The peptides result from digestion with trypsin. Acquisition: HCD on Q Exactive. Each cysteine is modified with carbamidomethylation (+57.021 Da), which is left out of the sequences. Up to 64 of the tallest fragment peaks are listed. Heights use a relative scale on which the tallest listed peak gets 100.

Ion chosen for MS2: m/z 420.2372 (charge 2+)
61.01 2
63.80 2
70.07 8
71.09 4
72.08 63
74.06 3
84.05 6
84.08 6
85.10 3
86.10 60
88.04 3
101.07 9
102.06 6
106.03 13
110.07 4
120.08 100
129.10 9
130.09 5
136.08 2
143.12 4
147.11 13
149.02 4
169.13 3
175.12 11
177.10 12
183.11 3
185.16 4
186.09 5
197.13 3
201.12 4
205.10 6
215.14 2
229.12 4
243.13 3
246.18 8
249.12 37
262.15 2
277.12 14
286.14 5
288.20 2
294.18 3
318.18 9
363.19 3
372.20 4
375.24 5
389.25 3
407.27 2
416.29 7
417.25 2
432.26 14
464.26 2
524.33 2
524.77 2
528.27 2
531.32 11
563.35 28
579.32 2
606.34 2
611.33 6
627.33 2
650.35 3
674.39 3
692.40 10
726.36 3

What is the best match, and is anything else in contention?
FEFGLVK (98%)

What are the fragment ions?
immonium F 120.08
immonium V 72.08
immonium L/I 86.10
a2 249.12
y5 563.35
b2 277.12
y1 147.11
int(FG-CO) 177.10
y6 692.40
y1-H2O 129.10
int(FGL) 318.18
y2 246.18
y4 416.29
int(FG) 205.10
immonium E-H2O 84.05
immonium K-NH3 84.08
immonium E 102.06
y1-NH3 130.09
y6-H2O 674.39
int(FGLV) 417.25